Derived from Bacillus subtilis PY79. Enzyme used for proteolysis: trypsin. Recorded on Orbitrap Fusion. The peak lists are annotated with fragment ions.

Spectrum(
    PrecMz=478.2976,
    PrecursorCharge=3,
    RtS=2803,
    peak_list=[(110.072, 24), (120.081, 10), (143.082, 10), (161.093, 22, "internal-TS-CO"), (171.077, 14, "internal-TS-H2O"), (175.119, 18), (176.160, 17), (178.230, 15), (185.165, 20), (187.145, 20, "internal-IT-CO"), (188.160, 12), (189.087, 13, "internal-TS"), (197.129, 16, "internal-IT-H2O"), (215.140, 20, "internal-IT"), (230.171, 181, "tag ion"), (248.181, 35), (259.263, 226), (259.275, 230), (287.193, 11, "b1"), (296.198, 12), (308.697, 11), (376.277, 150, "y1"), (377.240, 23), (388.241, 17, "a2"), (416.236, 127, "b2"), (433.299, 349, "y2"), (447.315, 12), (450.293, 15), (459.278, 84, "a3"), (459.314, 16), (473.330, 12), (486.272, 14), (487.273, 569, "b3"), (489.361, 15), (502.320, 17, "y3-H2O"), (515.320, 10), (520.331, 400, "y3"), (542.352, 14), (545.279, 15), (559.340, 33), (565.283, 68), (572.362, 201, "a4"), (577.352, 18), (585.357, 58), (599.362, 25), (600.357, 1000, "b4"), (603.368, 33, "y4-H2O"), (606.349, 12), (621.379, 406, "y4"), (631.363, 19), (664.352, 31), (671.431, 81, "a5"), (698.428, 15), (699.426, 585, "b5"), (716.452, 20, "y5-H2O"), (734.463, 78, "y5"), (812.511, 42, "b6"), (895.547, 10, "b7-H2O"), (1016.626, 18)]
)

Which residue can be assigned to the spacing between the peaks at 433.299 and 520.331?
Difference 87.032, in line with serine (S) (residue mass 87.032).

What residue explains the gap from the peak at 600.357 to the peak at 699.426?
Measured gap 99.069 versus residue mass 99.068: a match to valine (V).

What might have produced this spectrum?
1. (tmt)-GEAIVITSGK(tmt) | 99%

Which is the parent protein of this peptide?
Septum site-determining protein MinD (minD, Q01464), residues 2 to 11.

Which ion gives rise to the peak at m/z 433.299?
The ion y2 accounts for m/z 433.299: the last 2 residues (GK), charge 1+.

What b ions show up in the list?
b1, b2, b3, b4, b5 and b6.

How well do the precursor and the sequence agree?
Compared with the calculated m/z (478.2974), the error amounts to +0.5 ppm.